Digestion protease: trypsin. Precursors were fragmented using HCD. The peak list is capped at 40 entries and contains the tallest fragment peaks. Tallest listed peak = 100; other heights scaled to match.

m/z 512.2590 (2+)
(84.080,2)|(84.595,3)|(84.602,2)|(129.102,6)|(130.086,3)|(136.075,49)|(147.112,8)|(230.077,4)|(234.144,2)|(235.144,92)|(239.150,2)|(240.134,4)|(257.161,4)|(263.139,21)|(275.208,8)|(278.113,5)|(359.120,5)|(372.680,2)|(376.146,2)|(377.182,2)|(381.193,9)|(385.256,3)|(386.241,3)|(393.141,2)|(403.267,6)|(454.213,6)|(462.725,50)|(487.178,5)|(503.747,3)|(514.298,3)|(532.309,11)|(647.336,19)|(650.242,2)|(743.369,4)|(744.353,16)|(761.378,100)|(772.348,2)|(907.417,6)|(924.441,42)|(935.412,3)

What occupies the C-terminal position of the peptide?
Lysine, i.e. K.

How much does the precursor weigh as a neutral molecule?
It comes to 1022.503 Da, via (m/z − 1.00728) × 2.

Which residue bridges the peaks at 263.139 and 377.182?
Gap of 114.043 observed, consistent with residue mass 114.043 for asparagine (N).

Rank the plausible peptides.
VYNDEQKK
Match confidence: secure, 99%

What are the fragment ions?
84.080 immonium K-NH3
129.102 y1-H2O
130.086 y1-NH3
136.075 immonium Y
147.112 y1
230.077 internal-ND
235.144 a2
257.161 internal-QK
263.139 b2
275.208 y2
278.113 internal-YN
359.120 internal-NDE
372.680 y6-NH3²⁺
377.182 b3
381.193 y6²⁺
385.256 y3-H2O
386.241 y3-NH3
393.141 internal-YND
403.267 y3
454.213 y7-NH3²⁺
462.725 y7²⁺
487.178 internal-NDEQ
503.747 precursor-NH3²⁺
514.298 y4-H2O
532.309 y4
647.336 y5
743.369 y6-H2O
744.353 y6-NH3
761.378 y6
907.417 y7-NH3
924.441 y7

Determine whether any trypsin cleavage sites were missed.
Yes, 1; the enzyme did not cut after K7.

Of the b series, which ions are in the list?
b2 and b3.

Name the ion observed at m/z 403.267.
That peak, m/z 403.267, is y3: the last 3 residues (QKK), charge 1+.

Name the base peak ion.
The signal at m/z 761.378 is annotated y6: the last 6 residues (NDEQKK), charge 1+.